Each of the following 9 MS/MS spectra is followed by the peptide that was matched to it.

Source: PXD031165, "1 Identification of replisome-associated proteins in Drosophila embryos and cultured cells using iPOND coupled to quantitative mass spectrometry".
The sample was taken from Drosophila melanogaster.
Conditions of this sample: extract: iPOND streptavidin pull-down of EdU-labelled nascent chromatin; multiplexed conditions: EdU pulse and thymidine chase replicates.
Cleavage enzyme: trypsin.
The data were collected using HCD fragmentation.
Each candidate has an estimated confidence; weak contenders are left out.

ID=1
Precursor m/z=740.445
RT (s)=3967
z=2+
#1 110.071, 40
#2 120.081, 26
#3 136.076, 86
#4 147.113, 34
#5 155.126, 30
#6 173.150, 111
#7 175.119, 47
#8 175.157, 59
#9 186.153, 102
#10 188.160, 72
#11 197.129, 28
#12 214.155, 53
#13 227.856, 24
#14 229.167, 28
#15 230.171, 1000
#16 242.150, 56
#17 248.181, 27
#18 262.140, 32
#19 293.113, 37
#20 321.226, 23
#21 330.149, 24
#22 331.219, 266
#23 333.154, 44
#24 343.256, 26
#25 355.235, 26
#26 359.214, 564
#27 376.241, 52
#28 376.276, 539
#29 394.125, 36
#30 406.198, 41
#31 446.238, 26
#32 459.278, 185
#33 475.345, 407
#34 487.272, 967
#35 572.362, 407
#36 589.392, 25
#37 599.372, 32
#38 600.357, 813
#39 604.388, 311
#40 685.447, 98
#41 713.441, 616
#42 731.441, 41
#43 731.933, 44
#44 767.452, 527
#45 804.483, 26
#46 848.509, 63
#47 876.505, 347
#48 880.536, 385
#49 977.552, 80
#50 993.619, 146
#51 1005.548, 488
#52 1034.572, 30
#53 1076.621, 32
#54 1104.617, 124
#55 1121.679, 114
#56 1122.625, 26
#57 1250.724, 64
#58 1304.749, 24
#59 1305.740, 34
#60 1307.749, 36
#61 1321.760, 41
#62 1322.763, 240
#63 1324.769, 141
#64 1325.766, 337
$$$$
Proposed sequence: [TMT6plex]-EQIIYEVK[TMT6plex]
Probability: 99%
Lower-ranked matches: nothing close
Interpreted peaks:
376.28,y(1)
475.35,y(2)
604.39,y(3)
767.45,y(4)
880.54,y(5)
993.62,y(6)
1121.68,y(7)
359.21,b(1)
487.27,b(2)
600.36,b(3)
713.44,b(4)
876.51,b(5)
1005.55,b(6)
1104.62,b(7)
331.22,a(1)
459.28,a(2)
572.36,a(3)
685.45,a(4)
848.51,a(5)
977.55,a(6)
1076.62,a(7)
731.44,precursor-H2O^2
731.93,precursor-NH3^2
214.16,int QI-CO
242.15,int QI
293.11,int YE
355.24,int QII
406.20,int IYE
136.08,immonium Y
230.17,cleaved tag

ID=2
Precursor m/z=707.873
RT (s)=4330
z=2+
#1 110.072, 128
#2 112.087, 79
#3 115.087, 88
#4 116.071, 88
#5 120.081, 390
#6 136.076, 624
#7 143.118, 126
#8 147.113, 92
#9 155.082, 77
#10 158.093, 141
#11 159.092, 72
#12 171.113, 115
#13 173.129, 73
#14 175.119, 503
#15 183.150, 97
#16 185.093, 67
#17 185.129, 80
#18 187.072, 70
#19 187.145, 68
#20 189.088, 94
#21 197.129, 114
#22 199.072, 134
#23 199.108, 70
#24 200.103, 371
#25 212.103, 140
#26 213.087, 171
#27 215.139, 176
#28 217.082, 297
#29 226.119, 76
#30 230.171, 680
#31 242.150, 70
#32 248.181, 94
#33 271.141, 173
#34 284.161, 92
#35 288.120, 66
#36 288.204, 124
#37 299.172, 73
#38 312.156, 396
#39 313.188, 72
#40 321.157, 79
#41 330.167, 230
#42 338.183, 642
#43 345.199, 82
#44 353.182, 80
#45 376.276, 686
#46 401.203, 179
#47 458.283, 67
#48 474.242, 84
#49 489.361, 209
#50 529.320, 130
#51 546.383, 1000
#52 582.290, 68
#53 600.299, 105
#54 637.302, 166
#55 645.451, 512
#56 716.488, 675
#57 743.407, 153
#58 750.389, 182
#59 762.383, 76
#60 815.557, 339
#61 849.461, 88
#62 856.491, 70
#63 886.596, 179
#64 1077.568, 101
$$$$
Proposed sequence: [TMT6plex]-DEYLVLDYR
Probability: 99%
Lower-ranked matches: nothing close
Interpreted peaks:
175.12,y(1)
338.18,y(2)
345.20,b(1)
474.24,b(2)
637.30,b(3)
750.39,b(4)
849.46,b(5)
1077.57,b(7)
158.09,y(1)-NH3
321.16,y(2)-NH3
112.09,immonium R-NH3
136.08,immonium Y
230.17,cleaved tag

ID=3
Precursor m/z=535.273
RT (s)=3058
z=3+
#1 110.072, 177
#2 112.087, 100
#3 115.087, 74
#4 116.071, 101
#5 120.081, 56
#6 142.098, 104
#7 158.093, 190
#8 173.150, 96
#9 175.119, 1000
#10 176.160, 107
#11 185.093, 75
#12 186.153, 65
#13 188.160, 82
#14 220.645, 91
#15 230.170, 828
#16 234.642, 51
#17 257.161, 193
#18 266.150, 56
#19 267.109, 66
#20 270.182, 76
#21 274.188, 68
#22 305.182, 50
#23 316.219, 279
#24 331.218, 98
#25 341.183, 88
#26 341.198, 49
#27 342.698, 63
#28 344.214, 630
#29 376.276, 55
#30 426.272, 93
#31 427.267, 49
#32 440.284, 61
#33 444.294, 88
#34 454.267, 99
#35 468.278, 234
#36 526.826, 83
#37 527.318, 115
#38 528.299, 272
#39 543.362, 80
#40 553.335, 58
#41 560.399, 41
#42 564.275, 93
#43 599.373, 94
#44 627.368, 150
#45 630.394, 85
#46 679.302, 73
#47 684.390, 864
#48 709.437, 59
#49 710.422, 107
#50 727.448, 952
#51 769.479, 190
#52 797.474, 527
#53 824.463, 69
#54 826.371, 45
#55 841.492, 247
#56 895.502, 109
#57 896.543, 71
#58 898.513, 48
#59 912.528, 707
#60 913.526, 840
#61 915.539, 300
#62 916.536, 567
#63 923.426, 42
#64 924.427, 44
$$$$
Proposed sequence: [TMT6plex]-THVNPFDTSNSR
Probability: 99%
Lower-ranked matches: nothing close
Interpreted peaks:
175.12,y(1)
564.28,y(5)
679.30,y(6)
826.37,y(7)
923.43,y(8)
331.22,b(1)
468.28,b(2)
234.64,b(2)^2
341.20,b(4)^2
158.09,y(1)-NH3
440.28,a(2)
110.07,immonium H
112.09,immonium R-NH3
120.08,immonium F
230.17,cleaved tag
924.43,y(8) M+1

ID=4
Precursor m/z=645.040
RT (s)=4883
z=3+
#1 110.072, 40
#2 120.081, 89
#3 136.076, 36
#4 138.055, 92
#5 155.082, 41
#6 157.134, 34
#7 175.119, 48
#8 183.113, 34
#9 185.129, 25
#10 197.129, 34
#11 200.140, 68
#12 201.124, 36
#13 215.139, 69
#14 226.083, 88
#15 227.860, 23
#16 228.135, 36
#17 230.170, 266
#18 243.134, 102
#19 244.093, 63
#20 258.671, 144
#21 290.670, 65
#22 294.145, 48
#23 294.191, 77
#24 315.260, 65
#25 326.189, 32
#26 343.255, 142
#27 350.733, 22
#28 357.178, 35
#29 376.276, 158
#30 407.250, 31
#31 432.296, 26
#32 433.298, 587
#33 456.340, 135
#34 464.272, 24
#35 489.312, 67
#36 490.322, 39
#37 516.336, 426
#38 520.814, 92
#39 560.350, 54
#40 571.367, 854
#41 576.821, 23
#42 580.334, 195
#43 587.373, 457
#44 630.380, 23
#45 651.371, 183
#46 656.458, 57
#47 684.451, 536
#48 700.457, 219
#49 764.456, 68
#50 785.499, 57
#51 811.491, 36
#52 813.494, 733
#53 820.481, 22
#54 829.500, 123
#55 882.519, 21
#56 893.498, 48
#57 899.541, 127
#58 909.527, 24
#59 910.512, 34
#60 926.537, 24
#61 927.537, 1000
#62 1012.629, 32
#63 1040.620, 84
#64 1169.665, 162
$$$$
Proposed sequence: [TMT6plex]-ILDIENIELAM[Oxidation]GK[TMT6plex]
Probability: 99%
Lower-ranked matches: nothing close
Interpreted peaks:
376.28,y(1)
433.30,y(2)
580.33,y(3)
290.67,y(3)^2
651.37,y(4)
326.19,y(4)^2
764.46,y(5)
893.50,y(6)
343.26,b(1)
456.34,b(2)
571.37,b(3)
684.45,b(4)
813.49,b(5)
927.54,b(6)
1040.62,b(7)
1169.67,b(8)
516.34,y(3)-CH4SO
258.67,y(3)-CH4SO^2
587.37,y(4)-CH4SO
294.19,y(4)-CH4SO^2
700.46,y(5)-CH4SO
829.50,y(6)-CH4SO
909.53,b(6)-H2O
910.51,b(6)-NH3
315.26,a(1)
656.46,a(4)
785.50,a(5)
899.54,a(6)
1012.63,a(7)
157.13,int LA-CO
185.13,int LA
200.14,int NI-CO
215.14,int IE-CO
226.08,int EN-H2O
228.14,int NI
243.13,int IE
244.09,int EN
357.18,int IEN
230.17,cleaved tag

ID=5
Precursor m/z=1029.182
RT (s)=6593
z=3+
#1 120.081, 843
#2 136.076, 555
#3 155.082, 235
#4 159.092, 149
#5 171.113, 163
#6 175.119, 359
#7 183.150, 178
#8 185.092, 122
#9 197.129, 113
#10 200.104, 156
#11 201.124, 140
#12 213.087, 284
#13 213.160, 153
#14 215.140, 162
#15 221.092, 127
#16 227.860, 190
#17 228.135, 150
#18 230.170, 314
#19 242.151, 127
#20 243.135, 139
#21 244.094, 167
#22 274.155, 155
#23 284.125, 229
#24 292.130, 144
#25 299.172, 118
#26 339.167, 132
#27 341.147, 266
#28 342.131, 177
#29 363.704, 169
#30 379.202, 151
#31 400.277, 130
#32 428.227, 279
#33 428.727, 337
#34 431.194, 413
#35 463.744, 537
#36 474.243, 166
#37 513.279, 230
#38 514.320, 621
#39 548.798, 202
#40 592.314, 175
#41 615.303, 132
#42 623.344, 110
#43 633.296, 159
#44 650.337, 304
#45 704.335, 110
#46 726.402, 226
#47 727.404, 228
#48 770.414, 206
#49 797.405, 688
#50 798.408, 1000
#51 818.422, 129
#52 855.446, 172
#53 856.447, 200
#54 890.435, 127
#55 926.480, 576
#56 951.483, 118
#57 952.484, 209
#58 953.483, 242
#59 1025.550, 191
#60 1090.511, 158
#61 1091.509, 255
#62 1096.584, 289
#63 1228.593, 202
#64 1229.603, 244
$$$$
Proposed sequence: [TMT6plex]-EGSFFPGFEVAGVIESLGSEITEANNR
Probability: 90%
Lower-ranked matches: nothing close
Interpreted peaks:
175.12,y(1)
474.24,y(4)
704.34,y(6)
1090.51,y(10)
650.34,b(4)
797.41,b(5)
951.48,b(7)
120.08,immonium F
230.17,cleaved tag

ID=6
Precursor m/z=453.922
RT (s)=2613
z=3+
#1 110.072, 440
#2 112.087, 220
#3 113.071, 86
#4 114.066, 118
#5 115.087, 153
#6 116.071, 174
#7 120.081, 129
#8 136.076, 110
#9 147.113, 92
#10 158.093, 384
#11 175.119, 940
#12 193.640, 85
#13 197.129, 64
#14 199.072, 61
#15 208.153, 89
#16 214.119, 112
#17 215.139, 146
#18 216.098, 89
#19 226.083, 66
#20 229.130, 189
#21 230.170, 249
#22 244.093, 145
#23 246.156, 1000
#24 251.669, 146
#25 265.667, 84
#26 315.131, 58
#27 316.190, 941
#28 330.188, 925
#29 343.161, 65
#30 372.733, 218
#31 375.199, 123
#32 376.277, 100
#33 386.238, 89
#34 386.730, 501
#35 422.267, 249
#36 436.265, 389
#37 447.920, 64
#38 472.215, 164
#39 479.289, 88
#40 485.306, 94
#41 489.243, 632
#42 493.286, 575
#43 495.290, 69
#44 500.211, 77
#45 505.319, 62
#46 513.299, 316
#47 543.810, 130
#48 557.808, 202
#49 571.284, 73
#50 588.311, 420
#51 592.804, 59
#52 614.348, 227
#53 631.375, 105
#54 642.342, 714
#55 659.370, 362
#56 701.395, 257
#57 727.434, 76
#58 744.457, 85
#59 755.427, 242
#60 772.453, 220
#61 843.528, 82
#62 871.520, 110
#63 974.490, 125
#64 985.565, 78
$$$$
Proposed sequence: [TMT6plex]-RGSELVNEAR
Probability: 99%
Lower-ranked matches: nothing close
Interpreted peaks:
175.12,y(1)
246.16,y(2)
375.20,y(3)
489.24,y(4)
588.31,y(5)
701.40,y(6)
974.49,y(9)
193.64,b(1)^2
265.67,b(3)^2
659.37,b(4)
330.19,b(4)^2
772.45,b(5)
386.73,b(5)^2
871.52,b(6)
436.27,b(6)^2
985.57,b(7)
493.29,b(7)^2
557.81,b(8)^2
158.09,y(1)-NH3
229.13,y(2)-NH3
472.22,y(4)-NH3
571.28,y(5)-NH3
513.30,b(3)-NH3
642.34,b(4)-NH3
755.43,b(5)-NH3
631.38,a(4)
744.46,a(5)
843.53,a(6)
447.92,precursor-H2O^3
214.12,int VN
216.10,int NE-CO
226.08,int NE-H2O
244.09,int NE
315.13,int NEA
343.16,int VNE
112.09,immonium R-NH3
230.17,cleaved tag

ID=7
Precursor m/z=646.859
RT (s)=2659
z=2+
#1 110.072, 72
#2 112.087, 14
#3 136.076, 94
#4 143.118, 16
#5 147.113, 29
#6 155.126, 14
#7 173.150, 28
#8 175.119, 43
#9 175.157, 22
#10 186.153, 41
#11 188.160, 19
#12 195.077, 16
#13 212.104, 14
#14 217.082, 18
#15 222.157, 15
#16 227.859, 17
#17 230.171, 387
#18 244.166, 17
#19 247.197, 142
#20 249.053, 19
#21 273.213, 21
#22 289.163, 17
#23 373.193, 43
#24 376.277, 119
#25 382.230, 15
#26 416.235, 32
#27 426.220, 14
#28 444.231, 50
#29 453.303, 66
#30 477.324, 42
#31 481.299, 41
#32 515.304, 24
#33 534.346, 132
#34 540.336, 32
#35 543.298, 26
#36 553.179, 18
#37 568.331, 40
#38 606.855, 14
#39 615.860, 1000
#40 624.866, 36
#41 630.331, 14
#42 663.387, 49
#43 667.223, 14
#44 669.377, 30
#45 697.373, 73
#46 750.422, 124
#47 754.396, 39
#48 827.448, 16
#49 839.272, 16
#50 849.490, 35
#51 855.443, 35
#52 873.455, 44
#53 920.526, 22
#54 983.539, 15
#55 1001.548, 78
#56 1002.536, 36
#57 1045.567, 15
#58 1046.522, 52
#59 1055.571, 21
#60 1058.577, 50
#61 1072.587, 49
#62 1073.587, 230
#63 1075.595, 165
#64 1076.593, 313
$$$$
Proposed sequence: [TMT6plex]-DAVDETGK[TMT6plex]
Probability: 90%
Lower-ranked matches: nothing close
Interpreted peaks:
376.28,y(1)
534.35,y(3)
663.39,y(4)
416.24,b(2)
515.30,b(3)
630.33,b(4)
230.17,cleaved tag

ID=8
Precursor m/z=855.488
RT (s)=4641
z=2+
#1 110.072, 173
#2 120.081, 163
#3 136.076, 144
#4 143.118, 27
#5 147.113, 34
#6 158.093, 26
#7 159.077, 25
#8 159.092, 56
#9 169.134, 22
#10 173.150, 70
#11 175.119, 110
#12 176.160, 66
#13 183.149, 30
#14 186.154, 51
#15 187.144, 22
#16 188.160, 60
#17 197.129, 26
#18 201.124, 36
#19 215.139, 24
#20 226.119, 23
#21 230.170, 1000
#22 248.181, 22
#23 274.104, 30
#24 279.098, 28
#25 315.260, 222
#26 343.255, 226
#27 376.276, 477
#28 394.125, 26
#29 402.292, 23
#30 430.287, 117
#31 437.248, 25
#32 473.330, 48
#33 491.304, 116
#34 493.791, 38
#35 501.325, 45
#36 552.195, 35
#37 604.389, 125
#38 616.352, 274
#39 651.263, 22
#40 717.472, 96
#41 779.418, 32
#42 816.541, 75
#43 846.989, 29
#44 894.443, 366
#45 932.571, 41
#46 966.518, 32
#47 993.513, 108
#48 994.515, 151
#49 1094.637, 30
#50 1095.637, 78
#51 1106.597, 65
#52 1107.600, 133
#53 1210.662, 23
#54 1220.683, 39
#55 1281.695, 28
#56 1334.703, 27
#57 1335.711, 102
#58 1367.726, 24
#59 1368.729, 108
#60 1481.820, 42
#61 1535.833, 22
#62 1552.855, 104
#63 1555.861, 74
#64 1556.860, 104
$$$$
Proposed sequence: [TMT6plex]-ISADYDVLLDK[TMT6plex]
Probability: 99%
Lower-ranked matches: nothing close
Interpreted peaks:
376.28,y(1)
491.30,y(2)
604.39,y(3)
717.47,y(4)
816.54,y(5)
1094.64,y(7)
1367.73,y(10)
343.26,b(1)
430.29,b(2)
501.33,b(3)
616.35,b(4)
779.42,b(5)
894.44,b(6)
993.51,b(7)
1106.60,b(8)
1334.70,b(10)
315.26,a(1)
402.29,a(2)
473.33,a(3)
159.08,int SA
274.10,int SAD
279.10,int DY
394.13,int DYD
136.08,immonium Y
230.17,cleaved tag

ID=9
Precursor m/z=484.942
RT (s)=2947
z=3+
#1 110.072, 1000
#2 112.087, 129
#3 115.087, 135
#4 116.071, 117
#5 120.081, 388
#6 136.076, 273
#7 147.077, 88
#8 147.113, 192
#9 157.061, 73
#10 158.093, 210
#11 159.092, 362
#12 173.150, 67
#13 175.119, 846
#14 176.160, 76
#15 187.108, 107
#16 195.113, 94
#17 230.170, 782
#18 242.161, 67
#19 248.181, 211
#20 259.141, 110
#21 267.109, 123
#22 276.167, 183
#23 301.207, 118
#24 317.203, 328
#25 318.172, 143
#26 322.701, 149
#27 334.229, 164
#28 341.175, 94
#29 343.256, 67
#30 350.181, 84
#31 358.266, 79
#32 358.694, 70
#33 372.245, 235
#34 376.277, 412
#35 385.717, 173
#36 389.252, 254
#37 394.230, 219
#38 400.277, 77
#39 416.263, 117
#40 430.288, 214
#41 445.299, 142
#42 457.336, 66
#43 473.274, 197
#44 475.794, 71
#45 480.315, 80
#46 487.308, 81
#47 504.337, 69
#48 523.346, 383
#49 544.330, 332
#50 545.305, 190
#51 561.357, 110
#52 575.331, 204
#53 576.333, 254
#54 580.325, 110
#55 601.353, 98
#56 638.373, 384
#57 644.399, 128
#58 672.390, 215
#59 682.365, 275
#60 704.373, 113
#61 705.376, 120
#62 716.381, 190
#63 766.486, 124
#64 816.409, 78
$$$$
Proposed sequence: [TMT6plex]-SLNQVHELQR
Probability: 99%
Lower-ranked matches: nothing close
Interpreted peaks:
175.12,y(1)
416.26,y(3)
545.31,y(4)
682.37,y(5)
317.20,b(1)
430.29,b(2)
544.33,b(3)
672.39,b(4)
158.09,y(1)-NH3
644.40,a(4)
110.07,immonium H
112.09,immonium R-NH3
230.17,cleaved tag